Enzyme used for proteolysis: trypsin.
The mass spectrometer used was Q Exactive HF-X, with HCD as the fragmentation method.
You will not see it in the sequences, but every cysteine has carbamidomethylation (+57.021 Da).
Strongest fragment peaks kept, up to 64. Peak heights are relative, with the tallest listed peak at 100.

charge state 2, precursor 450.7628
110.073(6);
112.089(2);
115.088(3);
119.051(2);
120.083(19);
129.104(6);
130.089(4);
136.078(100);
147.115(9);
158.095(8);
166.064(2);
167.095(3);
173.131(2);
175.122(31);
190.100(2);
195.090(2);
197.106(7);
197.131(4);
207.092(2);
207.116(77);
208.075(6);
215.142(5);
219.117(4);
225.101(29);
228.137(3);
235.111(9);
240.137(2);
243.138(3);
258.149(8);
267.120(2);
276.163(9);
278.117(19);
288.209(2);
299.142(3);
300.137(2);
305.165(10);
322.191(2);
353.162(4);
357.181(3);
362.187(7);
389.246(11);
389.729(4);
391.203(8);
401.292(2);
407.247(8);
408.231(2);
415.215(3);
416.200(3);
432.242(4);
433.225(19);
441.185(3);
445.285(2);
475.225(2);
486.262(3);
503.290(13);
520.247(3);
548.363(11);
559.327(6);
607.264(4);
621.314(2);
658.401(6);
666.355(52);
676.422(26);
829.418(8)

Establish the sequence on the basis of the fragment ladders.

The neutral mass is 899.511 Da for the 2+ precursor at m/z 450.7628.

y series from the C-terminal end, starting value H2O + H+ (19.018):
y1 175.122: +156.104 = R
y2 288.209: +113.087 = L/I
y3 401.292: +113.083 = L/I
y4 548.363: +147.071 = F
y5 676.422: +128.059 = Q
Last y -> MH+ (whole peptide): 224.10 = a gap (could be H + S, in either order)

The b series goes from the N-terminus, and its starting value is a proton (1.007):
b2 225.101: +224.094 = a gap (could be H + S, in either order)
b3 353.162: +128.061 = Q

Partial sequence: [gap 224.094]QFLLR. Each L may be isoleucine.

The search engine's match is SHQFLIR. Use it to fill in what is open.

SH accounts for the 224.094 gap (calc. 224.091).
Total: 899.498 Da calculated, 899.511 Da from the precursor.

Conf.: 0.99
Matched peaks: y1 +R at 175.122, y2 +I at 288.209, y3 +L at 401.292, y4 +F at 548.363, y5 +Q at 676.422, y6^2 +H at 407.247, b2 +SH at 225.101, b3 +Q at 353.162, y1-17 at 158.095, b2-18 at 207.092, a2 at 197.106, immonium H at 110.073, immonium R-17 at 112.089, immonium F at 120.083